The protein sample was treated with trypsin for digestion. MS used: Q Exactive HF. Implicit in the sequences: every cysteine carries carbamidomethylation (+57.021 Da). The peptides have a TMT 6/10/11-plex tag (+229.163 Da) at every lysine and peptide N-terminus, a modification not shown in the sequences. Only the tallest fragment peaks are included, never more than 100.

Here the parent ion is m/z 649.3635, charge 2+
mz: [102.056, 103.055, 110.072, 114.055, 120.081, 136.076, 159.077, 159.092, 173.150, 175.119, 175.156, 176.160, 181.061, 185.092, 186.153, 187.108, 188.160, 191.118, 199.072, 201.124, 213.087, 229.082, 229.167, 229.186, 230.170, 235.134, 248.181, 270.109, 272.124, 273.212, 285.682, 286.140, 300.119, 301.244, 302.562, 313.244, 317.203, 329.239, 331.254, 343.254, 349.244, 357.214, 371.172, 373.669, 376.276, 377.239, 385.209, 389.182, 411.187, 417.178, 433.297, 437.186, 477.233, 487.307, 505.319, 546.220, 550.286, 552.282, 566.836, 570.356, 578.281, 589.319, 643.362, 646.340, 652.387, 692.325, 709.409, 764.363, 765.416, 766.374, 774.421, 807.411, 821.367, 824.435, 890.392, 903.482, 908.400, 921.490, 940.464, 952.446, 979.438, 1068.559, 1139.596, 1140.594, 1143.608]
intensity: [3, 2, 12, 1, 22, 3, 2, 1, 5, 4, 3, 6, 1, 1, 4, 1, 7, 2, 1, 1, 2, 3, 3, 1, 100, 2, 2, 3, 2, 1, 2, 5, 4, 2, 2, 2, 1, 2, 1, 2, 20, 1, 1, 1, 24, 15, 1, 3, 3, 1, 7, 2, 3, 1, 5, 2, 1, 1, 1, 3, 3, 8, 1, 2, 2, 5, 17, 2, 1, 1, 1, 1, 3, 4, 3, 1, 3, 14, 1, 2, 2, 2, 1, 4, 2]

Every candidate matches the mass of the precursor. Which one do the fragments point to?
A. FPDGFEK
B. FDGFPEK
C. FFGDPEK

A, namely FPDGFEK.

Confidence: 0.99
Matched peaks: 102.056 -> immonium E | 120.081 -> immonium F | 230.170 -> tag ion | 270.109 -> PDG internal | 349.244 -> a1 | 376.276 -> y1 | 377.239 -> b1 | 417.178 -> PDGF internal | 487.307 -> y2-18 | 505.319 -> y2 | 546.220 -> PDGFE internal | 589.319 -> b3 | 646.340 -> b4 | 652.387 -> y3 | 709.409 -> y4 | 807.411 -> y5-17 | 824.435 -> y5 | 903.482 -> y6-18 | 921.490 -> y6